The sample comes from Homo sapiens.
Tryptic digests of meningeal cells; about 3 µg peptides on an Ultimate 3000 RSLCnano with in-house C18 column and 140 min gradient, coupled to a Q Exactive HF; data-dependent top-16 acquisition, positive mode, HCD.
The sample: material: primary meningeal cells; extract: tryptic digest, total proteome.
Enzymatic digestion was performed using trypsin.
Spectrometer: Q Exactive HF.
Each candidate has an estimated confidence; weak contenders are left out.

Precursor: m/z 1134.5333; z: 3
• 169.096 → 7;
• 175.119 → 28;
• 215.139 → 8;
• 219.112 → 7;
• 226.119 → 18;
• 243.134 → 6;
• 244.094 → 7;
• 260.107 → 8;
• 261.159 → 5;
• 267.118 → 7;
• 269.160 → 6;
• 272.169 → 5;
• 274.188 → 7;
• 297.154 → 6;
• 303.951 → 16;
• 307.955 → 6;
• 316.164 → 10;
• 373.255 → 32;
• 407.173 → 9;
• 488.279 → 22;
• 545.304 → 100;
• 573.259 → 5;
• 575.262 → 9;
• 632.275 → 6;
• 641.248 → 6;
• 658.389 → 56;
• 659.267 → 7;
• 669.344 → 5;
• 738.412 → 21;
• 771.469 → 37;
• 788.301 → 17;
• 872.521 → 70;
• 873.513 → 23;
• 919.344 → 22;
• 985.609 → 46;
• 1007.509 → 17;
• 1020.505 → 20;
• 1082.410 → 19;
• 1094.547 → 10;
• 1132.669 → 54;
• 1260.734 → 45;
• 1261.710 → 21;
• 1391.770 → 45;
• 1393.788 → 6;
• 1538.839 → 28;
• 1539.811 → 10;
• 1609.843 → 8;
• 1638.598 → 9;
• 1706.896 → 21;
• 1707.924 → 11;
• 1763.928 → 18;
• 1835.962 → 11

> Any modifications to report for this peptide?
No modification to report.

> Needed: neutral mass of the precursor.
3400.578 Da [(m/z − 1.00728) × 3].

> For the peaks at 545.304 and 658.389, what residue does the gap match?
The peaks are 113.085 apart, matching leucine or isoleucine (L/I) with residue mass 113.084.

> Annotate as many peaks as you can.
175.12 y1+ +R, 274.19 y2+ +V, 373.26 y3+ +V, 488.28 y4+ +D, 545.30 y5+ +G, 658.39 y6+ +L, 771.47 y7+ +L, 872.52 y8+ +T, 985.61 y9+ +L, 1132.67 y10+ +F, 1260.73 y11+ +Q, 1391.77 y12+ +M, 1538.84 y13+ +F, 1763.93 y16+ +GPA, 659.27 b7+, 788.30 b8+ +E, 919.34 b9+ +M, 1082.41 b10+ +Y, 641.25 b7-H2O+, 169.10 int PA, 215.14 int LT, 219.11 int AF, 226.12 int AGP, 260.11 int MQ, 261.16 int FL, 297.15 int AGPA, 316.16 int PAF, 407.17 int FMQ, 575.26 int PAFMQ

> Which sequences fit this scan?
AGQGSEEEMYNNQEAGPAFMQFLTLLGDVVR
Match confidence: 99%

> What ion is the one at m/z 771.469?
The peak at m/z 771.469 belongs to y7+, i.e. the last 7 residues (LLGDVVR), charge 1+.

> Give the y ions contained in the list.
y1, y2, y3, y4, y5, y6, y7, y8, y9, y10, y11, y12, y13 and y16.